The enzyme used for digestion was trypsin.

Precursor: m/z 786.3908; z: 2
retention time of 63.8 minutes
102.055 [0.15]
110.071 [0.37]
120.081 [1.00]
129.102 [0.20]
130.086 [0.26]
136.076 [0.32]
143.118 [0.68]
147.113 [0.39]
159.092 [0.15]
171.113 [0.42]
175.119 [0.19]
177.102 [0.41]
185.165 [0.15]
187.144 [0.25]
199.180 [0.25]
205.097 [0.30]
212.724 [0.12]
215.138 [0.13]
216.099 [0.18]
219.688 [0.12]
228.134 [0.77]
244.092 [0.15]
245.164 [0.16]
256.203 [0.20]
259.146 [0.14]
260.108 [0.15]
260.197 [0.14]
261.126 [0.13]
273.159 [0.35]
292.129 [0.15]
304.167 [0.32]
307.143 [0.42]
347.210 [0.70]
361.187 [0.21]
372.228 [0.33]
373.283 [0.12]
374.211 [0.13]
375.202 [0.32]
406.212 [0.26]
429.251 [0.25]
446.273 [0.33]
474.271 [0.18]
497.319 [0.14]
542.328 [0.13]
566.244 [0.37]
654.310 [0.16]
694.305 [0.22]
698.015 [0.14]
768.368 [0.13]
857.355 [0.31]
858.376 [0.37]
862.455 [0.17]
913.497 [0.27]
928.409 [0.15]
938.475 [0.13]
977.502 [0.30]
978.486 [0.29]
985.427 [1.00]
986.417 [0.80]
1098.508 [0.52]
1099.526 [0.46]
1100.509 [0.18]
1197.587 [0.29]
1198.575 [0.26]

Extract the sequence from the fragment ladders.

Precursor m/z 786.3908, charge 2+, neutral mass 1570.767 Da.

Stepping through the y ions from the C-terminus, beginning from water plus a proton (19.018):
y1 147.113: +128.095 = K
y2 307.143: +160.030 = C(+57.02)
y3 406.212: +99.069 = V
y4 566.244: +160.032 = C(+57.02)
y5 694.305: +128.061 = Q
y6 857.355: +163.050 = Y
y7 928.409: +71.054 = A
y8 985.427: +57.018 = G
y9 1098.508: +113.081 = L/I
y10 1197.587: +99.079 = V
Interval from the last y ion to the full peptide (MH+): 374.19 = an unresolved gap

With a proton (1.007) as the starting point, the b ladder from the N-terminus reads:
b2 171.113: +170.106 = a gap that could be A + V, or G + L/I
b3 228.134: +57.021 = G
b4 375.202: +147.068 = F
b5 474.271: +99.069 = V

Putting the steps together: [gap 170.106]GFVLGAYQC[Carbamidomethyl]VC[Carbamidomethyl]K. This is not a full sequence. L is written for L/I.

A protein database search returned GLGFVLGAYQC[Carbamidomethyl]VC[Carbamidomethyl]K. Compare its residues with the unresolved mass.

170.106 = GL (calculated 170.106)
Total: 1570.764 Da calculated, 1570.767 Da from the precursor.

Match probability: 0.99
What each peak is: y8+ = 985.427; imm(F) = 120.081; b3+ = 228.134; a4+ = 347.210; a2+ = 143.118; y9+ = 1098.508; y2+ = 307.143; b2+ = 171.113; internal-GF-CO = 177.102; y1+ = 147.113; y4+ = 566.244; a5+ = 446.273; b4+ = 375.202; internal-GFV = 304.167; imm(Y) = 136.076; y6+ = 857.355; internal-GF = 205.097; y10+ = 1197.587; y1-NH3+ = 130.086; y3+ = 406.212; y5+ = 694.305; y1-H2O+ = 129.102; b5+ = 474.271; internal-YQ = 292.129; y7+ = 928.409; internal-C[Carbamidomethyl]V = 260.108